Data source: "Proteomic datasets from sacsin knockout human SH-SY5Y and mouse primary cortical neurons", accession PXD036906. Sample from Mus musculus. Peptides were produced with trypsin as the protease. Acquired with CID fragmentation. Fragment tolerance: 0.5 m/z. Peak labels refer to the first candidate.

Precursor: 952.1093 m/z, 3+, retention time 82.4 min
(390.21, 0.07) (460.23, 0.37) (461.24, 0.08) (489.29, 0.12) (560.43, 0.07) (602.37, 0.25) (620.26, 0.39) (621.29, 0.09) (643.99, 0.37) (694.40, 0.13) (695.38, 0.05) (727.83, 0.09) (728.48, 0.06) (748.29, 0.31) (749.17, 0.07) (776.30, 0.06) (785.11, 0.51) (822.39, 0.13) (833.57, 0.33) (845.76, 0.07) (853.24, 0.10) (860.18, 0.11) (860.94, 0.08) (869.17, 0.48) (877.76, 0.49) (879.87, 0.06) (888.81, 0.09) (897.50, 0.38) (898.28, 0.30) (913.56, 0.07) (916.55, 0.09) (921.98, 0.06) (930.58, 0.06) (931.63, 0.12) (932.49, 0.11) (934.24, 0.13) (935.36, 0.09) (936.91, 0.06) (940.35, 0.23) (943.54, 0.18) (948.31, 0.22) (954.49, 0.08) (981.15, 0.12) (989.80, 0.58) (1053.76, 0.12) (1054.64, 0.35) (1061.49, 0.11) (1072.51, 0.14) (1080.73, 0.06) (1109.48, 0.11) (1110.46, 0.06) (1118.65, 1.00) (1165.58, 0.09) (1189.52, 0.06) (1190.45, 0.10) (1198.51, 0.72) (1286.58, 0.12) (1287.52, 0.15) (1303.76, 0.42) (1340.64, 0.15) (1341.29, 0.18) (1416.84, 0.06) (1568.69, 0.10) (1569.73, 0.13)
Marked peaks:
mz,ion
460.23,y4
461.24,y4 iso1
620.26,y5
621.29,y5 iso1
643.99,y12^2
694.40,b4
695.38,b4 iso1
727.83,b11^2
748.29,y6
749.17,y6 iso1
785.11,b12^2
822.39,b5
833.57,b13^2
845.76,y16^2
869.17,b14^2
897.50,b15^2
948.31,y8
989.80,b17^2
1061.49,y9
1109.48,b19-NH3^2 or b19-H2O^2
1165.58,b8
1189.52,y11
1198.51,b20^2
1286.58,y12
1340.64,b23^2
1568.69,b12
Proposed sequence: (tmt)-HLVDQMPDSSDNPAGLAEQC(cam)PGMR
Probability correct: 99%
Also possible: none
PTMs: a TMT 6/10/11-plex tag on the N-terminus and carbamidomethylation on C20 | Chemical formula: C114[13C]4H189N34[15N]O41S3 | Precursor error: +0.5 ppm | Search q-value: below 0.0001 | Taxon: Mus musculus | Measured neutral mass: 2853.306 Da